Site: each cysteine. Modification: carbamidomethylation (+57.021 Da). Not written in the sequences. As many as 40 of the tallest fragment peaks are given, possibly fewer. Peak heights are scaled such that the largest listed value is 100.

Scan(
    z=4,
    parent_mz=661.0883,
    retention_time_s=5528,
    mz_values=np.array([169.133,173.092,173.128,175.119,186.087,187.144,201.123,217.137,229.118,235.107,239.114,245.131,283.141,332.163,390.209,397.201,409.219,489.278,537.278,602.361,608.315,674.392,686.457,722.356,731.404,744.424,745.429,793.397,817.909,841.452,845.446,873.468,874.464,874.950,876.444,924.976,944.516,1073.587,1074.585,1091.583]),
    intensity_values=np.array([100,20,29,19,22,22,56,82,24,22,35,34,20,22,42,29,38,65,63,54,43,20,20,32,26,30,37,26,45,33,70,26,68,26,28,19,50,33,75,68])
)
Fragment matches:
y(1)	175.119
y(3)	390.209
y(4)	489.278
y(5)	602.361
y(6)	731.404
y(7)	845.446
y(8)	944.516
y(9)	1091.583
y(14)^2	817.909
y(16)^2	924.976
b(2)	239.114
b(4)	409.219
b(5)	537.278
b(6)	608.315
b(7)	722.356
b(8)	793.397
b(8)^2	397.201
int(AT)	173.092
int(TV-CO)	173.128
int(AN)	186.087
int(TV)	201.123
int(LD)	229.118
Proposed sequence: HTVAQANATLDENGKFVNELVNTR
Chance of being right: 0.99
Alternative assignments: n/a
Modified residues: none
Formula: C112H181N35O39
Mass error: -0.6 ppm
Share of listed intensity explained: 56%
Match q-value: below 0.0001
From protein: DNA-directed RNA polymerase subunit beta (rpoB, Q5LMQ5)
Neutral mass: 2640.324 Da

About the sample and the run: The study covers Alteromonas macleodii and Ruegeria pomeroyi DSS-3. Recorded for this sample: strain: DSS-3; material: cells; medium: acetate. Proteolytic enzyme: trypsin. Data were collected on Orbitrap Fusion.